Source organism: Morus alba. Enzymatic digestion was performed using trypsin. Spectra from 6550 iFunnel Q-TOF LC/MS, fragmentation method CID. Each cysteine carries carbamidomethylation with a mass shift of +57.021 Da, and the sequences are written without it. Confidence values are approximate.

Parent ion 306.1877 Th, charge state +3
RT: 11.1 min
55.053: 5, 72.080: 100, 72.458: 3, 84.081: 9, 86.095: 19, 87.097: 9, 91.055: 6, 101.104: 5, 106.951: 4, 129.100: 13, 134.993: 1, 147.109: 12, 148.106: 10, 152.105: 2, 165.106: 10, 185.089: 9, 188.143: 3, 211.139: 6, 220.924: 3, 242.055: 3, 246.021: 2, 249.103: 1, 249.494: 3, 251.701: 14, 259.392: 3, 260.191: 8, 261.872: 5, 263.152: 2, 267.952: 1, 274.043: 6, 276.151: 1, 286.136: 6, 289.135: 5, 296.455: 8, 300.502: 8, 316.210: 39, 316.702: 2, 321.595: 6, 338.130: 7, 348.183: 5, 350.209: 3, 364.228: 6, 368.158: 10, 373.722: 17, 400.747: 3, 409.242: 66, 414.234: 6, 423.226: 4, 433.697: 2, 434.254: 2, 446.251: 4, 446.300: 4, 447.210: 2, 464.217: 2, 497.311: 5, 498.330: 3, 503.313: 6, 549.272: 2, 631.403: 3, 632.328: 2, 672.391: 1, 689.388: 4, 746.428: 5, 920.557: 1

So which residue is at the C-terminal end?
Lysine, written K.

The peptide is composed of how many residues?
Residue count: 9.

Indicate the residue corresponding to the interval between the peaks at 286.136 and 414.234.
For a gap of 128.098, the match is lysine (K), with residue mass 128.095.

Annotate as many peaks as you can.
147.11,y1+
260.19,y2+
446.30,y4+
503.31,y5+
631.40,y6+
316.21,y6++
211.14,y6+++
746.43,y7+
373.72,y7++
409.24,y8++
286.14,b3+
414.23,b4+
72.08,imm. V
84.08,imm. K-NH3
86.10,imm. L/I

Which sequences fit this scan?
VADKGSVLK, 0.99